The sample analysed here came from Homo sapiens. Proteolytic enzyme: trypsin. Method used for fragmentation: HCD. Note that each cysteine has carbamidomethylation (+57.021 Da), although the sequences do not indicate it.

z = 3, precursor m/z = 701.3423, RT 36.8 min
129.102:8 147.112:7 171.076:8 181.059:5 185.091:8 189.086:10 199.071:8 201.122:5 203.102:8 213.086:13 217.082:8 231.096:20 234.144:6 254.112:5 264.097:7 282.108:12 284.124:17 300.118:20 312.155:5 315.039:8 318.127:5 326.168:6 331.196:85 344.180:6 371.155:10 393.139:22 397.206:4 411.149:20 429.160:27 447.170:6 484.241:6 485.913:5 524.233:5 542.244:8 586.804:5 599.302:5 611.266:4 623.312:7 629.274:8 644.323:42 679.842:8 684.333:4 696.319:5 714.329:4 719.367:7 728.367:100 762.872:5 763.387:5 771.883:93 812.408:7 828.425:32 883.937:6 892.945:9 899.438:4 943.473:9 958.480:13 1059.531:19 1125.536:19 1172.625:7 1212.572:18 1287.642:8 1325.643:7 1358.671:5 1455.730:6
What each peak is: y1 +K at 147.112, y2 +S at 234.144, y3 +P at 331.196, y6 +PTD at 644.323, y9 +EGK at 958.480, y10 +T at 1059.531, y11++ +L at 586.804, y12 +D at 1287.642, y13 +A at 1358.671, y13++ at 679.842, y14 +P at 1455.730, y14++ at 728.367, y15++ +S at 771.883, y16++ +L at 828.425, y17++ +Q[Deamidated] at 892.945, y18++ +T at 943.473, b2 +ES at 217.082, b3 +T at 318.127, b4 +Q[Deamidated] at 447.170, y1-H2O at 129.102, y8-NH3 at 812.408, y14-H2O++ at 719.367, y15-H2O++ at 762.872, y17-H2O++ at 883.937, b2-H2O at 199.071, b3-H2O at 300.118, b4-H2O at 429.160, b5-H2O at 542.244, b6-H2O at 629.274, a2 at 189.086, SP internal at 185.091, LS internal at 201.122, TQ[Deamidated]-CO internal at 203.102, DP internal at 213.086, TQ[Deamidated] internal at 231.096, PAD internal at 284.124, TQ[Deamidated]L-H2O internal at 326.168, TQ[Deamidated]L internal at 344.180, SPAD internal at 371.155, PADL internal at 397.206
Matches: {"ESTQ[Deamidated]LSPADLTEGKPTDPSK": "99%"}
Mods: deamidation on Q4
Theoretical neutral mass: 2101.0063 Da
Error: -0.6 ppm
Source protein: RNA cytosine C(5)-methyltransferase NSUN2 (NSUN2, Q08J23)
Residues: 451-470
Protein's organism: Homo sapiens
Order not fixed by the main ion series: E1-S2, E12-K14, P15-D17